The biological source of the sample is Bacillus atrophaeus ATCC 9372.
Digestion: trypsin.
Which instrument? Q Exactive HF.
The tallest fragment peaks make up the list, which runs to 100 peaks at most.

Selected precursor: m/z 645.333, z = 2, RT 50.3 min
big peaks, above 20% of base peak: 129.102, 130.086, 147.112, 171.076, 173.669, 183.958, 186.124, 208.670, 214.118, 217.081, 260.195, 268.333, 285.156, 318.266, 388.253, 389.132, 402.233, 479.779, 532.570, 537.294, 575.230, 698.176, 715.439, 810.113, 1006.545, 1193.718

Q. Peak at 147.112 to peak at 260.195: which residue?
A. Spacing 113.083 -> leucine or isoleucine (L/I), residue mass 113.084.

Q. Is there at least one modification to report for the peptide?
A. No modifications to list.

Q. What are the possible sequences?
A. TDDDKLVDGAIK (confidence 0.99)

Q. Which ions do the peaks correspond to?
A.
- y1-H2O, 129.102
- y1-NH3, 130.086
- y1, 147.112
- b2, 217.081
- y2, 260.195
- y4, 388.253
- y9^2, 479.779
- y10^2, 537.294
- b5, 575.230
- y7, 715.439

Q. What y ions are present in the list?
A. y1, y2, y4, y7, y9 and y10.

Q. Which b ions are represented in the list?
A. b2 and b5.

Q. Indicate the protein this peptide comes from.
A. Carboxy-terminal processing protease (BATR1942_08490, A0ABM5LXJ9), residues 62 to 73.

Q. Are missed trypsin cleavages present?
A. The missed-cleavage count is 1, with no cut after K5.